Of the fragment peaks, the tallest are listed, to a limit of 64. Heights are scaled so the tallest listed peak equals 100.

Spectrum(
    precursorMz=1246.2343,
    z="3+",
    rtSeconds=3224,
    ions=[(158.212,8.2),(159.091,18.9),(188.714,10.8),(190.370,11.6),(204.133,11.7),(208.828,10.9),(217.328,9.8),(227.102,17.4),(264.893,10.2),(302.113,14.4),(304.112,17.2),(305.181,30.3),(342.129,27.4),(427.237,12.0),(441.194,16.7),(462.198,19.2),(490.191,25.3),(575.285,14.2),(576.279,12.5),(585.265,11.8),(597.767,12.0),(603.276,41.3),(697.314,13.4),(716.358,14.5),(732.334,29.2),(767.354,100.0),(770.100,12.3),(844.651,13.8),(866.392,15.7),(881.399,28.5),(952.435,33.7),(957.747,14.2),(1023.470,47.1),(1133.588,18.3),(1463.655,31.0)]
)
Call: TSDWIIDM(+15.99)GPEGGAGGGTVVAQGTPEDVAANPDSYTGK (highly likely)
Molecular formula: C158H242N42O61S | Monoisotopic mass: 3735.6846 Da | Precursor error: -1.0 ppm | Intensity explained: 75% | Bond coverage: 11 of 37 | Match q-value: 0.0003 | Protein match: UvrABC system protein A (uvrA, A0QYW4) | Observed mass: 3735.681 Da | Stretches of unproven order: T1-D3, D7-T24, P25-V28, P32-Y35, G37-K38
Assigned peaks: 767.354 [y_7]; 1023.470 [y_10]; 603.276 [b_5]; 952.435 [y_9]; 1463.655 [y_14]; 305.181 [y_3]; 732.334 [y_14^2]; 881.399 [y_8]; 342.129 [internal-PED]; 490.191 [b_4]; 462.198 [a_4]; 159.091 [W immonium]; 227.102 [internal-PE]; 304.112 [b_3]; 441.194 [internal-PEDV]; 866.392 [y_17-H2O^2]; 716.358 [b_6]; 302.113 [internal-DW]; 585.265 [b_5-H2O]; 204.133 [y_2]

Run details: The sample originates from Mycolicibacterium smegmatis. Sample conditions: material: cells; genotype: ApeB-FLAG; treatment: anhydrotetracycline induction; dose: 10 ng/mL anhydrotetracycline; time: exponential phase (6 h); medium: Middlebrook 7H9 with 0.2% glycerol and 0.05% Tween 80; extract: anti-FLAG immunoprecipitation eluate. Peptides were generated by digestion with trypsin. Instrument: Orbitrap Fusion Lumos (fragmentation by HCD).